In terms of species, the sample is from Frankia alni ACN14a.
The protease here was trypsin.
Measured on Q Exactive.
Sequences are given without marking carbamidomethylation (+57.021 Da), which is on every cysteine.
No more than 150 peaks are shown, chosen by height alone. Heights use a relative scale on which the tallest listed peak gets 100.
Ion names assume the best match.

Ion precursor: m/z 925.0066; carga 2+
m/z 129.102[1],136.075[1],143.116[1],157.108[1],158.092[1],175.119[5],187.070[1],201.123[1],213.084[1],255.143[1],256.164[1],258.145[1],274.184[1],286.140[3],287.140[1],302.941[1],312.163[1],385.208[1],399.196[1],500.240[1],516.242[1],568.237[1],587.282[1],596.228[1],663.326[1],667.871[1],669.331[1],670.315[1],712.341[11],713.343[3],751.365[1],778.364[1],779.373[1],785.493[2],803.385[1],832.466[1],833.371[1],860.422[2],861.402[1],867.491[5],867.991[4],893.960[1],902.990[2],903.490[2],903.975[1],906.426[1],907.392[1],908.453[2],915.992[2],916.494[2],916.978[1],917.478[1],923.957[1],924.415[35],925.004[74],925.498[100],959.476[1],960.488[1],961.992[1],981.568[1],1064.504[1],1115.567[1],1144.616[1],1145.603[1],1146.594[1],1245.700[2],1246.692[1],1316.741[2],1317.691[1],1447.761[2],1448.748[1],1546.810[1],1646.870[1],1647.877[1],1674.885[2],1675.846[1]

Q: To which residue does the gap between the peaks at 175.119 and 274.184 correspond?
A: The residue matching the gap of 99.065 is valine (V), residue mass 99.068.

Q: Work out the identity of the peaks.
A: {"136.075": "imm Y", "157.108": "y1-H2O+", "158.092": "y1-NH3+", "175.119": "y1+", "187.070": "b2+", "201.123": "internal IS", "258.145": "a3+", "274.184": "y2+", "286.140": "b3+", "287.140": "b3+ M+1", "385.208": "b4+", "516.242": "b5+", "587.282": "b6+", "670.315": "b7-H2O+", "785.493": "y7+", "833.371": "b8-H2O+", "867.491": "y16++", "867.991": "y16++ M+1", "915.992": "precursor-H2O++", "916.494": "precursor-H2O++ M+1", "925.004": "precursor++", "925.498": "precursor++ M+1", "981.568": "y9-NH3+", "1064.504": "b10+", "1245.700": "y11-NH3+", "1316.741": "y12-NH3+", "1447.761": "y13-NH3+", "1546.810": "y14-NH3+", "1674.885": "b16+"}

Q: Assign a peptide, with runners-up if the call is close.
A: DAVVMATYGRPTISLVR (99%)

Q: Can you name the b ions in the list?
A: b2, b3, b4, b5, b6, b10 and b16.

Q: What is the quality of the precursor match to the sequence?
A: Error in ppm: +3.2 (calculated m/z 925.0037).

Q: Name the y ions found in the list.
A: y1, y2, y7 and y16.

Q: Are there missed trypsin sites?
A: No.